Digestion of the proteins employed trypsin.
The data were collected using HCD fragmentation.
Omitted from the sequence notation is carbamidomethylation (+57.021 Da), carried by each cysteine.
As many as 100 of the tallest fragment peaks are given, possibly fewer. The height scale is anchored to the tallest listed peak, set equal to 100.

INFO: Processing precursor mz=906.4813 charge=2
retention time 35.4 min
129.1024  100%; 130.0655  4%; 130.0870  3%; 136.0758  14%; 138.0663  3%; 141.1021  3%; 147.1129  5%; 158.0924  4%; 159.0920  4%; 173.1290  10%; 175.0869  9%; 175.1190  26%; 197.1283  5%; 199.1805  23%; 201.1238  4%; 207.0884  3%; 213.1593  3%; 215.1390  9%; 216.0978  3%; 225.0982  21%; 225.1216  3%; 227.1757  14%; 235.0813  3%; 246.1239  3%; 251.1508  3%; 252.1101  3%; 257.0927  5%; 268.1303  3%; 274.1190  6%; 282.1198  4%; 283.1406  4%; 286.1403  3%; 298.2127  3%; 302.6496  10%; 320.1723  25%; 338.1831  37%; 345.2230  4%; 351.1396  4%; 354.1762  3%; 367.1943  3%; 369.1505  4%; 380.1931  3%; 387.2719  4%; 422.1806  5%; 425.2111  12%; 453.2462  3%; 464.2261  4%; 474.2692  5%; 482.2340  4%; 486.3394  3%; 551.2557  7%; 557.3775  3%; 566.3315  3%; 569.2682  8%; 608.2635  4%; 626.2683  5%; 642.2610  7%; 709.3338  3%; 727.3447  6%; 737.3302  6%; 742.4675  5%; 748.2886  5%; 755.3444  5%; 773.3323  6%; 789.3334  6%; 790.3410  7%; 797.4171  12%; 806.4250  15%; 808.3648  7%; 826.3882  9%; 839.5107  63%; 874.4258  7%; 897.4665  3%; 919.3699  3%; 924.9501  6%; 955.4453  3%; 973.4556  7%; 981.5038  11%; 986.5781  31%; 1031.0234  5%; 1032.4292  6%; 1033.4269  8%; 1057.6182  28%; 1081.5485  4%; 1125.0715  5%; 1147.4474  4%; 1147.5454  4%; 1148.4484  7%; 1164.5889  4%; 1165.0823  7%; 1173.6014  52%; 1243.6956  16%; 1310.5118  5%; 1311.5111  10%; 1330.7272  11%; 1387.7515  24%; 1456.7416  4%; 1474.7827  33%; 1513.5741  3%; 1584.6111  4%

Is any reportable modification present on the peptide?
No modification to report.

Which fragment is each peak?
y1-NH3+ 158.0924, imm W 159.0920, a2+ 173.1290, y1+ 175.1190, b2+ 201.1238, int. HS-H2O 207.0884, int. VL 213.1593, int. HS 225.0982, int. SW-CO 246.1239, int. IH 251.1508, int. SW 274.1190, int. HSG 282.1198, int. PGQ 283.1406, b3-H2O+ 320.1723, b3+ 338.1831, int. PGQA 354.1762, int. HSGS 369.1505, y3+ 387.2719, b4+ 425.2111, int. PGQAV 453.2462, b5-H2O+ 464.2261, b5+ 482.2340, y4+ 486.3394, b6-H2O+ 551.2557, y5+ 557.3775, int. PGQAVL 566.3315, b6+ 569.2682, b7-H2O+ 737.3302, b7+ 755.3444, y15-H2O++ 797.4171, y15++ 806.4250, b8+ 826.3882, y8+ 839.5107, b9-H2O+ 955.4453, b9+ 973.4556, y9+ 986.5781, y10+ 1057.6182, y11+ 1243.6956, y12+ 1330.7272, y13+ 1387.7515, y14+ 1474.7827

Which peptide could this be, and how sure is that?
SIHSGSWAFPGQAVLVR [very high]

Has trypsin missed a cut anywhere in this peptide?
No.

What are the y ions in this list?
y1, y3, y4, y5, y8, y9, y10, y11, y12, y13, y14 and y15.

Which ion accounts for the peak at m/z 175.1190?
The peak at m/z 175.1190 is assigned to y1+, which represents the last residue (R), charge 1+.